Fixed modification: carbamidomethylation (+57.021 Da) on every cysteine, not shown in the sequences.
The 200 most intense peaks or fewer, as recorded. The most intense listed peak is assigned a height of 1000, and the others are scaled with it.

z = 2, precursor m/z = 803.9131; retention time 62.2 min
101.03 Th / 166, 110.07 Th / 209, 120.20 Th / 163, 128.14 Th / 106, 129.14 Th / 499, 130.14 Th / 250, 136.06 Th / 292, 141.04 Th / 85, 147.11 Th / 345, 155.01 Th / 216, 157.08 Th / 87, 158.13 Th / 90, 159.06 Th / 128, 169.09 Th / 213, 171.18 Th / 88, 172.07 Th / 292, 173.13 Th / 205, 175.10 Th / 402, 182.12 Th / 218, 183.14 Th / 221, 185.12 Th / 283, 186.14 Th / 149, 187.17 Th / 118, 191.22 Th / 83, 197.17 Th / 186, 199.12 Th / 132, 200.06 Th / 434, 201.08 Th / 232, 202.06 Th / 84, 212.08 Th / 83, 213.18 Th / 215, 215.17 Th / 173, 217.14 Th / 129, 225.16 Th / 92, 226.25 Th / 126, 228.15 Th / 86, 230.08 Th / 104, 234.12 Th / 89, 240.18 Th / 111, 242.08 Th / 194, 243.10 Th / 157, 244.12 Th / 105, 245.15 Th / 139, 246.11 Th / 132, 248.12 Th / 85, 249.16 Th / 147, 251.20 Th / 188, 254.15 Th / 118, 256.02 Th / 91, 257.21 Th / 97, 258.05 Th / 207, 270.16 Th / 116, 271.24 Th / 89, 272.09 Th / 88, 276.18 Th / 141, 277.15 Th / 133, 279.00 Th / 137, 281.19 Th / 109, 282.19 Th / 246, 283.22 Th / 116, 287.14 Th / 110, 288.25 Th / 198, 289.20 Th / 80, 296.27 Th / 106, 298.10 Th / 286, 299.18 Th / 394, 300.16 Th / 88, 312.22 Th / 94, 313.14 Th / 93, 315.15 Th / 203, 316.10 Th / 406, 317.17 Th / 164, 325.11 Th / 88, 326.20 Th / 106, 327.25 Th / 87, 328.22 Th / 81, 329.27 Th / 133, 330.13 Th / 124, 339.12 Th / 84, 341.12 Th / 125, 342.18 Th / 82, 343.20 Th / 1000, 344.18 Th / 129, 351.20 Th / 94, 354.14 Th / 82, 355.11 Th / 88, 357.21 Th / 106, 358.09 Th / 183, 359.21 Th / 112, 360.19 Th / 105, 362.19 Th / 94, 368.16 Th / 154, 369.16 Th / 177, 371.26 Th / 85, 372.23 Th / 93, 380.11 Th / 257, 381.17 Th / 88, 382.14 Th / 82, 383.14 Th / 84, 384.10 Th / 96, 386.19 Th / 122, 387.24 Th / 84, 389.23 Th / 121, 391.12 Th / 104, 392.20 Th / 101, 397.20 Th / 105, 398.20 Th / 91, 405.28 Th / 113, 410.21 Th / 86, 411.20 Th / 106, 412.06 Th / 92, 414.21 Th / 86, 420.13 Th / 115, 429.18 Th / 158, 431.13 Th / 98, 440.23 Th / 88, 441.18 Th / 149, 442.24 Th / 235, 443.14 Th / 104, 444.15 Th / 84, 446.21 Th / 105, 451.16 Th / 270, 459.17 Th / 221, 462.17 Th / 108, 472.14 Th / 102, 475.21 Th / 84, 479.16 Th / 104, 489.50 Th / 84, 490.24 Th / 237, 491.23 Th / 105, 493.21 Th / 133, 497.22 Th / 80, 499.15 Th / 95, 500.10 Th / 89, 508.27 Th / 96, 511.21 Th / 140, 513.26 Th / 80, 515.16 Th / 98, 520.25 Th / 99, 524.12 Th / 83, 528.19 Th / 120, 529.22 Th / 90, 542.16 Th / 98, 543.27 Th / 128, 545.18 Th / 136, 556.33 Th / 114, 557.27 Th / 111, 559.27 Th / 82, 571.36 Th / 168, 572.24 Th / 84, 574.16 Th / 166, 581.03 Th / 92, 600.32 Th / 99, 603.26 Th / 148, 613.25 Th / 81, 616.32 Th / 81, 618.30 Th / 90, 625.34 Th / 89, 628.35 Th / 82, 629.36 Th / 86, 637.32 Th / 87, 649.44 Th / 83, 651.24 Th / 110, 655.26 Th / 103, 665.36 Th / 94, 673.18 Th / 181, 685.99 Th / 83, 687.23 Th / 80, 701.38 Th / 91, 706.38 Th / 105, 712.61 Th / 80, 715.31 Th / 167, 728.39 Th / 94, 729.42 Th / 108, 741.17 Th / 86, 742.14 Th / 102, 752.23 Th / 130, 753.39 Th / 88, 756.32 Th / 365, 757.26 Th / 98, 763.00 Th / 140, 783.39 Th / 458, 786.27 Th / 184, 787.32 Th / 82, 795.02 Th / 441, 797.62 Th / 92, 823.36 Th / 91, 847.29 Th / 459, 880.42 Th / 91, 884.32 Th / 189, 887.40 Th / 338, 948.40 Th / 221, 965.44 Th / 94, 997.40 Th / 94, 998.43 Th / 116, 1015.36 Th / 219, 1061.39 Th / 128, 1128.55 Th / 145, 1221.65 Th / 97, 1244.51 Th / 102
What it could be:
1. QAVSCLTPM[Oxidation]ITLEK (confidence 99%)
Modifications: oxidation on M9
Elemental formula: C68H119N17O23S2
Explained intensity: 16%
Backbone bonds with an ion: 10 of 13
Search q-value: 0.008
Measured neutral mass: 1605.812 Da
Ions assigned: 101.03: a1; 129.14: y1-H2O; 147.11: y1; 172.07: a2; 200.06: b2; 276.18: y2; 299.18: b3; 368.16: b4-H2O; 369.16: b4-NH3; 386.19: b4; 389.23: y3; 490.24: y4; 491.23: y4 iso1; 528.19: b5-H2O; 603.26: y5; 795.02: parent-H2O++; 847.29: y7; 948.40: y8; 1221.65: y10

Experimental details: Taxon: Salmonella phage SPN3US. Recorded for this sample: material: cells; medium: M9CA medium with glucose. Protease: trypsin. Analysis was carried out on Orbitrap Fusion Lumos. Fragment tolerance: 0.5 m/z.